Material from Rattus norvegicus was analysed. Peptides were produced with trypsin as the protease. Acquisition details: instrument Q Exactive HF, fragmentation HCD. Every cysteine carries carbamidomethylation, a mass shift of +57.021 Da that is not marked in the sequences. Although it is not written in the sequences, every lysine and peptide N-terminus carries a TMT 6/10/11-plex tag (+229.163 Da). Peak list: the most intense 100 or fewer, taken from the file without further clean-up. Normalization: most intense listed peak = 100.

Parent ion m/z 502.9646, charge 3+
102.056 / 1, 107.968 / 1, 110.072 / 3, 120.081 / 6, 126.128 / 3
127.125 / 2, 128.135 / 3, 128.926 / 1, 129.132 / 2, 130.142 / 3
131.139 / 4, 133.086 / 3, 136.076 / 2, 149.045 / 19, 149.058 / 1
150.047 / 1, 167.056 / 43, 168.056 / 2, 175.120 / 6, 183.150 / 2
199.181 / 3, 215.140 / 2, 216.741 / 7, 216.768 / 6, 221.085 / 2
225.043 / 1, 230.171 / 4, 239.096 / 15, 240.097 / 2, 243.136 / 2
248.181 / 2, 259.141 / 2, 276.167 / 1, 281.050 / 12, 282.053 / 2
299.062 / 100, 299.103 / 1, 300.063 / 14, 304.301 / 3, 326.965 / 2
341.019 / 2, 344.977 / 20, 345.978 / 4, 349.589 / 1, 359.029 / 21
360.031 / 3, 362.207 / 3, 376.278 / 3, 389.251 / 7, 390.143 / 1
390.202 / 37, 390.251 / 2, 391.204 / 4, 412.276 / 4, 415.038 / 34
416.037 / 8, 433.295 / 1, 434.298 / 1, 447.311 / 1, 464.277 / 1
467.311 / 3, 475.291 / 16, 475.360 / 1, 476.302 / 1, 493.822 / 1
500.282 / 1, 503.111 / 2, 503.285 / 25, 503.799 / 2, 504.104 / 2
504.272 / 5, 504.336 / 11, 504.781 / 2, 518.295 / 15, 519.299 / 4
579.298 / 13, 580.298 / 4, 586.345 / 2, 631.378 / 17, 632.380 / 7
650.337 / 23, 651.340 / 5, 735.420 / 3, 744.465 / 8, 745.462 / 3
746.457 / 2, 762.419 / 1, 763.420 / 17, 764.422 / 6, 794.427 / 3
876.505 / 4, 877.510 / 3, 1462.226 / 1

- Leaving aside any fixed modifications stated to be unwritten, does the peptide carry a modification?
  No modifications to list.

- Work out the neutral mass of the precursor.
  A neutral mass of 1505.872 Da follows from (m/z − 1.00728) × 3.

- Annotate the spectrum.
  175.120 (y1 +R), 276.167 (y2 +T), 389.251 (y3 +L), 518.295 (y4 +E), 631.378 (y5 +I), 744.465 (y6 +L), 464.277 (b2 +SF), 579.298 (b3 +D), 650.337 (b4 +A), 763.420 (b5 +L), 876.505 (b6 +L), 259.141 (y2-NH3), 500.282 (y4-H2O), 102.056 (immonium E), 120.081 (immonium F), 230.171 (intact tag), 126.128 (reporter ion), 127.125 (reporter ion), 128.135 (reporter ion), 129.132 (reporter ion), 130.142 (reporter ion), 131.139 (reporter ion), 390.251 (y3 M+1), 519.299 (y4 M+1), 580.298 (b3 M+1), 632.380 (y5 M+1), 651.340 (b4 M+1), 745.462 (y6 M+1), 764.422 (b5 M+1), 877.510 (b6 M+1)

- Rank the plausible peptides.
  SFDALLIELTR (99%)

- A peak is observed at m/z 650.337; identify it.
  The ion at m/z 650.337 is b4, corresponding to the first 4 residues (SFDA), charge 1+.

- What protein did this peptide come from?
  Serine/threonine-protein kinase DCLK2 (Dclk2, Q5MPA9), residues 98 to 108.

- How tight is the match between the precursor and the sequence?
  The theoretical value, m/z 502.9625, yields a relative error of +4.2 ppm.

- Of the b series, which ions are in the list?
  b2, b3, b4, b5 and b6.